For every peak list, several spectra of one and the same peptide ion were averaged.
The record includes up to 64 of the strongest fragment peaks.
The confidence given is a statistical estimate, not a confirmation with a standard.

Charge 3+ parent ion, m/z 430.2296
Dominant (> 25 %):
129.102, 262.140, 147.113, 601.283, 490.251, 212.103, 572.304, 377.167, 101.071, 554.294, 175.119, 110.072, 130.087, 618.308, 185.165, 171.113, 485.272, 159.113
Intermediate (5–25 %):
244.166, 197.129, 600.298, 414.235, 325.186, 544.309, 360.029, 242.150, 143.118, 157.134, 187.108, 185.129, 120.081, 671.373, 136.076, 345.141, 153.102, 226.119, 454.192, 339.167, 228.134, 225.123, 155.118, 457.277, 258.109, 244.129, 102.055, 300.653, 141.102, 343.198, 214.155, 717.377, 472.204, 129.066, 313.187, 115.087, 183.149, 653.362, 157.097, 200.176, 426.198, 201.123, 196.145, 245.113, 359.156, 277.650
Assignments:
147.113 → y1
262.140 → y2
377.167 → y3
490.251 → y4
618.308 → y5
717.377 → y6
343.198 → b3
414.235 → b4
485.272 → b5
572.304 → b6
671.373 → b7
129.102 → y1-H2O
130.087 → y1-NH3
244.129 → y2-H2O
245.113 → y2-NH3
359.156 → y3-H2O
600.298 → y5-H2O
601.283 → y5-NH3
300.653 → y5-H2O^2+
325.186 → b3-H2O
554.294 → b6-H2O
277.650 → b6-H2O^2+
653.362 → b7-H2O
200.176 → a2
457.277 → a5
544.309 → a6
159.113 → int(SV-CO)
187.108 → int(SV)
214.155 → int(QL-CO)
228.134 → int(VQ)
242.150 → int(QL)
258.109 → int(DAA)
345.141 → int(DAAS)
472.204 → int(QLDD)
101.071 → Q immonium
Rank 1: KVDAASVQLDDK
Certainty: 99%
Theoretical neutral mass: 1287.6670 Da | Intensity explained: 67% | Organism: Escherichia coli

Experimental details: Sample organism: Escherichia coli. Fragmentation: HCD.